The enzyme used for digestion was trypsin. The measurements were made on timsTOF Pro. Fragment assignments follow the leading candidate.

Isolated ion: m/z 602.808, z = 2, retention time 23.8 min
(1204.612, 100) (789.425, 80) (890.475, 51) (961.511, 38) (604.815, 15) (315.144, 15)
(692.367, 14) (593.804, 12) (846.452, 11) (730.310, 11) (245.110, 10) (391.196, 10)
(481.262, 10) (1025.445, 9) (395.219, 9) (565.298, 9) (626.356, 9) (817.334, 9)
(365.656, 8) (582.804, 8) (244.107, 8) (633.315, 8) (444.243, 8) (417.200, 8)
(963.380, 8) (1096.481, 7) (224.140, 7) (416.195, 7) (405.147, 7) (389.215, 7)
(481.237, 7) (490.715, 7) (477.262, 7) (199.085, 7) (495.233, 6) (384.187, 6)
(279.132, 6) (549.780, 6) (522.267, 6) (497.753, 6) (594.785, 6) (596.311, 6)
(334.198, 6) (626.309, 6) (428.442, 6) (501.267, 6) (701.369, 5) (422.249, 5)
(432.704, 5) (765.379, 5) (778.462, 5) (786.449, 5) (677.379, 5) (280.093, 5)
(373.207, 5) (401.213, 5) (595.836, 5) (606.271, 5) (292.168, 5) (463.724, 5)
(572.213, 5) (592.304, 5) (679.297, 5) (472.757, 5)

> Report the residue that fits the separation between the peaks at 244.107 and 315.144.
The observed gap, 71.037, agrees with the residue mass of alanine (A), 71.037.

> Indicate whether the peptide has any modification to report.
No, nothing to report.

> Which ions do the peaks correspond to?
401.213 → y3 +PER
692.367 → y5 +YK
789.425 → y6 +P
395.219 → y6^2+
890.475 → y7 +T
961.511 → y8 +A
481.262 → y8^2+
244.107 → b2 +GW
315.144 → b3 +A
416.195 → b4 +T
384.187 → y3-NH3
565.298 → y9-H2O^2+
495.233 → b5-H2O
593.804 → p-H2O^2+
1204.612 → p
389.215 → internal-PYK

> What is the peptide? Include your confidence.
GWATPYKPER [firm, 99%]

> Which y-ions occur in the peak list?
y3, y5, y6, y7 and y8.

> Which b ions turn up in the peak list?
b2, b3 and b4.

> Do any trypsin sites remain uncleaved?
There are none.

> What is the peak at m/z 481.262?
Identity of m/z 481.262: y8^2+ - the last 8 residues (ATPYKPER), charge 2+.